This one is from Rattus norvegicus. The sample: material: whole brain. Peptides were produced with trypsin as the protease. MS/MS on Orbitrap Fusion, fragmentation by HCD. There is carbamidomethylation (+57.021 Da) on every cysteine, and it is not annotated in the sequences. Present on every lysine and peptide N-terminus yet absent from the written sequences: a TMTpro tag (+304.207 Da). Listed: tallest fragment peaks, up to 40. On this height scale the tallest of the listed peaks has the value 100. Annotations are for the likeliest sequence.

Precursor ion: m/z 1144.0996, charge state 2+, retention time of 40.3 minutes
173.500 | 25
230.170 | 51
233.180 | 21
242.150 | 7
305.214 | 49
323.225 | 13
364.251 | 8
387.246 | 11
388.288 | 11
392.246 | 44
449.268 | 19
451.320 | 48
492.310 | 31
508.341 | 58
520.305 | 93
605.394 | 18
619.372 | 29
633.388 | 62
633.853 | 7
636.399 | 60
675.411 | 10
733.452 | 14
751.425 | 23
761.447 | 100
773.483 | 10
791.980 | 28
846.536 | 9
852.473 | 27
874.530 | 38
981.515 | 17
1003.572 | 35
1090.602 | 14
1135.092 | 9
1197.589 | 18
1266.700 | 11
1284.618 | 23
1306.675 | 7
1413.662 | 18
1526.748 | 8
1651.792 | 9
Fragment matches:
451.320,y1 +K
508.341,y2 +G
636.399,y3 +Q
751.425,y4 +D
852.473,y5 +T
981.515,y6 +E
1197.589,y8 +SE
1284.618,y9 +S
1413.662,y10 +E
1526.748,y11 +I
392.246,b1 +S
449.268,b2 +G
520.305,b3 +A
633.388,b4 +L
761.447,b5 +Q
874.530,b6 +I
1003.572,b7 +E
1090.602,b8 +S
1306.675,b10 +SE
1651.792,b13 +ETD
619.372,y3-NH3
364.251,a1
492.310,a3
605.394,a4
733.452,a5
846.536,a6
1135.092,p-H2O²⁺
242.150,int. LQ
305.214,cleaved tag
Top hit: SGALQIESSEETDQGK
Estimated probability: 99%
Next best: none in contention
Modified residues: only the fixed ones | Elemental formula: C83[13C]14H161N21[15N]4O37 | Mass error: +0.4 ppm | Bonds covered: 14 of 15 | Neutral mass: 2286.185 Da | Order not fixed by the main ion series: S9-E10